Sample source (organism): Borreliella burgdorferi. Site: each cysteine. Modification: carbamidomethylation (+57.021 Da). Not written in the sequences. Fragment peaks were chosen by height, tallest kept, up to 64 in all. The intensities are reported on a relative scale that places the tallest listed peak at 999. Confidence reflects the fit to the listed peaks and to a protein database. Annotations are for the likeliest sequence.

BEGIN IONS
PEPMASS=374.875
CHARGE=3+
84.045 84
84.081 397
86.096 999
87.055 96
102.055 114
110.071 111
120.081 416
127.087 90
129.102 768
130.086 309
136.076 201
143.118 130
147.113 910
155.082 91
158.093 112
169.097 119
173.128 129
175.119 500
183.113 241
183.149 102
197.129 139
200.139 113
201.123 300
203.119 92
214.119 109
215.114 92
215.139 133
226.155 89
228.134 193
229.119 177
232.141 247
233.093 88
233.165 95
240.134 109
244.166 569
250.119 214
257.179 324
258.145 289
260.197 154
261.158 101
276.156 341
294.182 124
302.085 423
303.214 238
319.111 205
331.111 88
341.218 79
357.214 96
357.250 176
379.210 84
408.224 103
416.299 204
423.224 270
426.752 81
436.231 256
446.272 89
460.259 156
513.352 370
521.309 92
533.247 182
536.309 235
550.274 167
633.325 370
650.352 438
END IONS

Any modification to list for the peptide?
Yes, report oxidation on M1.

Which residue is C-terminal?
Arginine, written R.

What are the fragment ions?
  175.119 y1+
  232.141 y2+
  379.210 y3+
  436.231 y4+
  550.274 y5+
  460.259 b4+
  158.093 y1-NH3+
  215.114 y2-NH3+
  533.247 y5-NH3+
  84.081 imm(K-NH3)
  86.096 imm(L/I)
  87.055 imm(N)
  120.081 imm(F)

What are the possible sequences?
M(+15.99)KLAINGFGR [0.99]

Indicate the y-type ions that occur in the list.
y1, y2, y3, y4 and y5.

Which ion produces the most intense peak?
The peak at m/z 86.096 is assigned to imm(L/I), which represents the immonium ion of leucine or isoleucine.